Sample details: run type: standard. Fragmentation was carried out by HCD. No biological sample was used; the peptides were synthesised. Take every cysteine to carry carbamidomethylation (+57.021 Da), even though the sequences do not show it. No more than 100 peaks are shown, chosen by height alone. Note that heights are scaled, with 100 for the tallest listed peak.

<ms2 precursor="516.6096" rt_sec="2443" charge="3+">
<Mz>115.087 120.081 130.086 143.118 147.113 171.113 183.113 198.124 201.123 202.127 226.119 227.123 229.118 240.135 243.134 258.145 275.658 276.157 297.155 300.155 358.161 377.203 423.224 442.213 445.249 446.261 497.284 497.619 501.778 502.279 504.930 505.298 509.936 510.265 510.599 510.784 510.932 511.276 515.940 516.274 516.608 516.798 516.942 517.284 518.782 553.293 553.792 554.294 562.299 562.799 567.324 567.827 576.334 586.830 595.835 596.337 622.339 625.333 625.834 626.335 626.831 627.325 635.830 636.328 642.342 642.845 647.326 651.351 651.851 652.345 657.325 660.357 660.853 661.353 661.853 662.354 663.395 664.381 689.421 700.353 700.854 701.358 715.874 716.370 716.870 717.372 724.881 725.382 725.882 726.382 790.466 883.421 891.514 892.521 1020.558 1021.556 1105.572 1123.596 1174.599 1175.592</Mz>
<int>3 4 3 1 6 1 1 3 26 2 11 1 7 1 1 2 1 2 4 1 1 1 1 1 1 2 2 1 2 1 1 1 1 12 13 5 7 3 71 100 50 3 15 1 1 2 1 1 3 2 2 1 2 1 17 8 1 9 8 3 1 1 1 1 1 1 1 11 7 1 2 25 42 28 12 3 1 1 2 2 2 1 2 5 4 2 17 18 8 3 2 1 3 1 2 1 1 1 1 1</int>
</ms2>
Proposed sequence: DLEGLETTLAKTEK
Match probability: 99%
Elemental formula: C66H114N16O26; Monoisotopic mass: 1546.8090 Da; Mass error: -1.3 ppm; Matched intensity: 33%; Precursor neutral mass: 1546.807 Da
Peaks accounted for: 130.09 y_1-NH3; 143.12 internal-GL-CO; 147.11 y_1; 171.11 internal-GL; 201.12 a_2; 202.13 a_2 M+1; 229.12 b_2; 243.13 internal-LE; 258.15 y_2-H2O; 276.16 y_2; 300.16 internal-LEG; 358.16 b_3; 377.20 y_3; 446.26 y_8^2; 501.78 y_9-H2O^2; 502.28 y_9-H2O^2 M+1; 505.30 y_4; 510.78 y_9^2; 516.61 precursor^3; 516.94 precursor^3 M+1; 567.32 y_10^2; 567.83 y_10^2 M+1; 576.33 y_5; 586.83 y_11-H2O^2; 595.84 y_11^2; 596.34 y_11^2 M+1; 651.35 y_12-H2O^2; 651.85 y_12-H2O^2 M+1; 660.36 y_12^2; 689.42 y_6; 790.47 y_7; 891.51 y_8; 892.52 y_8 M+1; 1020.56 y_9; 1021.56 y_9 M+1
Probably co-isolated: PQAPRLPEFSFEK, 3+, precursor 515.94. Ions: 226.12 b_2; 297.16 b_3; 423.22 y_3; 657.33 y_5; 663.40 b_6; 883.42 y_7; 1123.60 b_10